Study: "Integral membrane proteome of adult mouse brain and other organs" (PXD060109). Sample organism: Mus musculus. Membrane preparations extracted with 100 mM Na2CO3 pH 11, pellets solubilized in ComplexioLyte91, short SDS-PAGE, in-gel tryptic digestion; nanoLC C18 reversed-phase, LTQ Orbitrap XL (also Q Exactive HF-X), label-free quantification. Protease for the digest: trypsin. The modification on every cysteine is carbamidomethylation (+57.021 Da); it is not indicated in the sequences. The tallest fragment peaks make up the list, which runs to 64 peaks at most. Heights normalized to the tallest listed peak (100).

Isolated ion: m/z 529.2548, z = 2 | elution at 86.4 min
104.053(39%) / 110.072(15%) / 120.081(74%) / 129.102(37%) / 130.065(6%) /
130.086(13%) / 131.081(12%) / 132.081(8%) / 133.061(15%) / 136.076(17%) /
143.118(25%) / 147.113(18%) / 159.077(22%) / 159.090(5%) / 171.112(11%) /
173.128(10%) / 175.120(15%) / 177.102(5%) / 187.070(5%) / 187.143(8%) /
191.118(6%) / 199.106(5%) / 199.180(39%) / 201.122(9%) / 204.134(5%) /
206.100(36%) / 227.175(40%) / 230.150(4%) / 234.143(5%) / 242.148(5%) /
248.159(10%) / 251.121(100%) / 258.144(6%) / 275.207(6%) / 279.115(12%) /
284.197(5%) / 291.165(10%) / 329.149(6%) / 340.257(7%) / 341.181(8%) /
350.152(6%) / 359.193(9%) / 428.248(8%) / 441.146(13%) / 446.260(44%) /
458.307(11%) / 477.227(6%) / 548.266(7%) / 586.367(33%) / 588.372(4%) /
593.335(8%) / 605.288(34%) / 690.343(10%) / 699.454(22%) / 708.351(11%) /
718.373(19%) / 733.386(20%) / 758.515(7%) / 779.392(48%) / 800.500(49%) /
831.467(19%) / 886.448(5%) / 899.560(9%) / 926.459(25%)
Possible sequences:
- MFAS(fo)FPTTK	probable, 90%
PTMs: formylation on S4 | Molecular formula: C49H72N10O14S | Theoretical neutral mass: 1056.4950 Da | Error: +0.0 ppm | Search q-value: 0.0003 | Neutral mass: 1056.495 Da | Residues whose order the peaks leave open: P6-T7
Assignments:
104.053: imm M
120.081: imm F
129.102: y1-18
130.086: y1-17
147.113: y1
230.150: y2-18
248.159: y2
251.121: a2
279.115: b2
350.152: b3
428.248: y4-18
446.260: y4
593.335: y5
690.343: y6-18
708.351: y6
779.392: y7
926.459: y8